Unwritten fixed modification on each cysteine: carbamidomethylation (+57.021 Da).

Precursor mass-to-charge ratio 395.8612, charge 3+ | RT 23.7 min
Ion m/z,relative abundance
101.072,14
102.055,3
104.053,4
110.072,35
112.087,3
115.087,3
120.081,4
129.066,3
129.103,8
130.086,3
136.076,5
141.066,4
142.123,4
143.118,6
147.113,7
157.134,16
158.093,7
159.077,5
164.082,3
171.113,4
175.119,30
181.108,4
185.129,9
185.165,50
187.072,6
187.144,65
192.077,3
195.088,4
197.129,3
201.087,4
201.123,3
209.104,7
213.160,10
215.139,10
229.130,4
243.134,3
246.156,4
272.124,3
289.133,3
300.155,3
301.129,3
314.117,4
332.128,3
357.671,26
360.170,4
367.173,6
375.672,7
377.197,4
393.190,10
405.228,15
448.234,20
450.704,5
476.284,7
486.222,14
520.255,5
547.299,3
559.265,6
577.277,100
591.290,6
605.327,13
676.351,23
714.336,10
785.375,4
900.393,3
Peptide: TLADAHGDVMR (confident, 99%)
Formula: C48H80N16O17S | Monoisotopic mass: 1184.5608 Da | Precursor error: +0.8 ppm
Marked peaks: 175.119 [y1], 405.228 [y3], 520.255 [y4], 577.277 [y5], 714.336 [y6], 357.671 [y6^2], 785.375 [y7], 393.190 [y7^2], 900.393 [y8], 450.704 [y8^2], 486.222 [y9^2], 215.139 [b2], 158.093 [y1-NH3], 289.133 [y2-NH3], 559.265 [y5-H2O], 197.129 [b2-H2O], 591.290 [b6-H2O], 187.144 [a2], 157.134 [int. LA-CO], 159.077 [int. AD-CO], 181.108 [int. AH-CO], 185.129 [int. LA], 187.072 [int. AD], 195.088 [int. HG], 209.104 [int. AH], 272.124 [int. GDV], 300.155 [int. LAD], 104.053 [imm M], 110.072 [imm H], 112.087 [imm R-NH3]

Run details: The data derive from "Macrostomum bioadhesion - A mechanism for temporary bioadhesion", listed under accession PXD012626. The sample was sourced from Macrostomum lignano. Conditions of this sample: strain: DV1; material: tail tissue; extract: deglycosylated. The peptides result from digestion with trypsin. Data were collected with HCD fragmentation on Q Exactive.